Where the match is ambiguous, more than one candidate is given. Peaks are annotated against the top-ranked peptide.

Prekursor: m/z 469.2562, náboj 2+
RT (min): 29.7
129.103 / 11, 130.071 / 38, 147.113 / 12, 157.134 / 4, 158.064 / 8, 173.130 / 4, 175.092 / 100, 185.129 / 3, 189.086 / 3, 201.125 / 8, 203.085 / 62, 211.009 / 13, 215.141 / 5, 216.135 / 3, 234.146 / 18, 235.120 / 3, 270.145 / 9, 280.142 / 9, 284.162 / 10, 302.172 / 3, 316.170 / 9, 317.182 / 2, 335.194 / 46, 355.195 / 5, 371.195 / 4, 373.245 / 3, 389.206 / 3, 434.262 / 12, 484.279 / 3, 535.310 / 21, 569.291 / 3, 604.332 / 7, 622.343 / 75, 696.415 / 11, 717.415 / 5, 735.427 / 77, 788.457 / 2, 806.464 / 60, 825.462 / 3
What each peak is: 129.103 (y1-H2O) | 147.113 (y1) | 157.134 (int(AL-CO)) | 173.130 (int(LS-CO)) | 175.092 (a2) | 185.129 (int(AL)) | 189.086 (int(ST)) | 201.125 (int(LS)) | 203.085 (b2) | 216.135 (y2-H2O) | 234.146 (y2) | 284.162 (int(LST-H2O)) | 302.172 (int(LST)) | 316.170 (b3) | 317.182 (y3-H2O) | 335.194 (y3) | 389.206 (int(STVT)) | 434.262 (y4) | 535.310 (y5) | 604.332 (y6-H2O) | 622.343 (y6) | 717.415 (y7-H2O) | 735.427 (y7) | 788.457 (y8-H2O) | 806.464 (y8)
First choice: MALSTVTSK 0.99
Monoisotopic mass: 936.4950 Da
Precursor mass error: +3.0 ppm
Intensity explained: 83%
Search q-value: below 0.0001
From protein: 3-oxoacyl-[acyl-carrier-protein] synthase 1 (fabB, Q57A94)
Precursor neutral mass: 936.498 Da
Order not fixed by the main ion series: none

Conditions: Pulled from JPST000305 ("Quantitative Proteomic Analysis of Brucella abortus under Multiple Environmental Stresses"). Organism(s): Brucella abortus. Digestion: trypsin. Instrument of acquisition: Q Exactive.